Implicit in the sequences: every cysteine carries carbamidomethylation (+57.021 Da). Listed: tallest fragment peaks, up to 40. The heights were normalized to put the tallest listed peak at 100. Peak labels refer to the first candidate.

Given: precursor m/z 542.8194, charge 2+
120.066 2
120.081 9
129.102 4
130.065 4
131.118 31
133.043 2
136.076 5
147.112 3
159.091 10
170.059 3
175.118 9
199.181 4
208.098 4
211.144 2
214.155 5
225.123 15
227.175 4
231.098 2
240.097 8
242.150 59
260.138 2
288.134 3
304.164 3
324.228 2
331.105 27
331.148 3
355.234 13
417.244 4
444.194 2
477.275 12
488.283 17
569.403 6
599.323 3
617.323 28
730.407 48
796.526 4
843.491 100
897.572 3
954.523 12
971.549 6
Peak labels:
| m/z | ion |
|---|---|
| 175.118 | y1 +R |
| 304.164 | y2 +E |
| 417.244 | y3 +L |
| 488.283 | y4 +A |
| 617.323 | y5 +E |
| 730.407 | y6 +L |
| 843.491 | y7 +L |
| 971.549 | y8 +Q |
| 242.150 | b2 +LQ |
| 355.234 | b3 +L |
| 954.523 | y8-17 |
| 477.275 | y8-18^2 |
| 225.123 | b2-17 |
| 214.155 | a2 |
| 199.181 | int. LL-28 |
| 227.175 | int. LL |
Rank 1: LQLLEALER (confidence 99%)
Elemental formula: C48H85N13O15
Calculated mass: 1083.6288 Da
Share of listed intensity explained: 70%
Bonds covered: 8 of 8
Measured neutral mass: 1083.624 Da

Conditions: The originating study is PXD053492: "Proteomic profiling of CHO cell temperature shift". Organism: Cricetulus griseus. The sample: strain: CHO-K1 (monoclonal antibody producing); material: cells; medium: SFM-II; treatment: temperature shift to 31 °C. Protease for the digest: trypsin. Instrument and fragmentation method: Orbitrap Eclipse, HCD.